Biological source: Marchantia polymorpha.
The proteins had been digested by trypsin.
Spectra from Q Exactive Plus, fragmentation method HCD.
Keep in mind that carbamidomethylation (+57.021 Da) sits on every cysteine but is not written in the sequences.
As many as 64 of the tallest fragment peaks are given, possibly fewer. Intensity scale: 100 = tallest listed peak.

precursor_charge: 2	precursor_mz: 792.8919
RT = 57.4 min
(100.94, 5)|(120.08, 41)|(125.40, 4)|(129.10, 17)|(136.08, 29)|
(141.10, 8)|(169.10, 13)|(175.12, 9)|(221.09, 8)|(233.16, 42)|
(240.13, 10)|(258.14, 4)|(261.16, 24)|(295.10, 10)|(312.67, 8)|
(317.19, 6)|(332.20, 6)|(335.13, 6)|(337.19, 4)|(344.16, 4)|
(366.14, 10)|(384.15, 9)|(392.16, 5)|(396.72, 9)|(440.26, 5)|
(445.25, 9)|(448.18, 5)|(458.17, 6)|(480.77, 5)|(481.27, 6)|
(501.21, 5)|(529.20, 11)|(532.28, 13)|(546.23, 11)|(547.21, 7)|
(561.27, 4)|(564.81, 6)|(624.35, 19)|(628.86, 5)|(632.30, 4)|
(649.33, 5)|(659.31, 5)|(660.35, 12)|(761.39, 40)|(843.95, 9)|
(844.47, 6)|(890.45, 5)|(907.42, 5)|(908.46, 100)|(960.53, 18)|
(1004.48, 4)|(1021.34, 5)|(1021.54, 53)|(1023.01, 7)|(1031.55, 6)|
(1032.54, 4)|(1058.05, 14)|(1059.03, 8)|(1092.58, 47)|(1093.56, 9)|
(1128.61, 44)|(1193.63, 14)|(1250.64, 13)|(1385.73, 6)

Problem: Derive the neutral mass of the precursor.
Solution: 1583.769 Da, where the mass equals 2 times (m/z − 1.00728).

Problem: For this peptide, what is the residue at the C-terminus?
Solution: The residue is arginine (R).

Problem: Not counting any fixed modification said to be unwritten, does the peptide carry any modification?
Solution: None to report.

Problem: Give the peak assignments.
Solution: 120.08 imm(F), 136.08 imm(Y), 175.12 y1, 221.09 b2, 317.19 y3, 335.13 b3, 344.16 internal NGTA, 392.16 b4, 445.25 y5, 532.28 y6, 546.23 b6-18, 547.21 b6-17, 659.31 b7-18, 660.35 y7, 761.39 y8, 890.45 y9-18, 908.46 y9, 1021.54 y10, 1092.58 y11, 1193.63 y12, 1250.64 y13

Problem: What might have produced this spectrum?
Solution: YGNGTAIFTQSGAAAR [0.99]
Probably co-isolated: FLADNQTTVEKPAPAPAPSPAPR (3+, m/z 792.42): 261.16 b2, 332.20 b3, 440.26 y4, 561.27 b5, 624.35 y6, 960.53 y10, 1128.61 y12